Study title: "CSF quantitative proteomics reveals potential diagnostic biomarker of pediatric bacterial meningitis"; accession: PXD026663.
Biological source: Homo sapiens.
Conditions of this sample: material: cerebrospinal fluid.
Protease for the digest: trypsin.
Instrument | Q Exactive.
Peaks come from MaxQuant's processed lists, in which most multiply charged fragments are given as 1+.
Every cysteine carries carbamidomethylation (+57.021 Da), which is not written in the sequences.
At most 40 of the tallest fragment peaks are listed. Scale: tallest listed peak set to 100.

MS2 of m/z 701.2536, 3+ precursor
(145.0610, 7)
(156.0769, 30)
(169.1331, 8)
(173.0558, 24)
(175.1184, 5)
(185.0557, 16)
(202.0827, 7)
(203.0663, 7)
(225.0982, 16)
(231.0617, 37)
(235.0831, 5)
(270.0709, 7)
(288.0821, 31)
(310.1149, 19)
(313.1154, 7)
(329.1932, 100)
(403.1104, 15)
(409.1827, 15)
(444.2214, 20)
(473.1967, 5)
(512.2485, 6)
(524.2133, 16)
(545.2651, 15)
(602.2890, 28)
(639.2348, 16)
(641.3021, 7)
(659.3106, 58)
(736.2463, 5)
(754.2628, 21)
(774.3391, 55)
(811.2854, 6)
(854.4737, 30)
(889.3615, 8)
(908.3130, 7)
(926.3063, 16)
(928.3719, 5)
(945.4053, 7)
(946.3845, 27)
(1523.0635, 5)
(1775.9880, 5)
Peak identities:
175.1184 → y1
329.1932 → y3
444.2214 → y4
545.2651 → y5
602.2890 → y6
659.3106 → y7
774.3391 → y8
889.3615 → y9
946.3845 → y10
310.1149 → b3
409.1827 → b4
524.2133 → b5
639.2348 → b6
754.2628 → b7
811.2854 → b8
926.3063 → b9
641.3021 → y7-18
928.3719 → y10-18
235.0831 → b2-18
736.2463 → b7-18
908.3130 → b9-18
225.0982 → a2
145.0610 → int DG-28
173.0558 → int DG
203.0663 → int DD-28
231.0617 → int DD
288.0821 → int DDG
403.1104 → int DDDG
Top candidate: N(+0.98)HGVDDDGDDDGDDGGTDGPR
P(correct): 95%
Elemental formula: C78H112N26O43; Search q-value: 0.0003; From protein: SPARC-like protein 1 (SPARCL1, Q14515); Taxon: Homo sapiens; Precursor neutral mass: 2100.739 Da; Order not shown by the fragments: N1-G3, G19-P20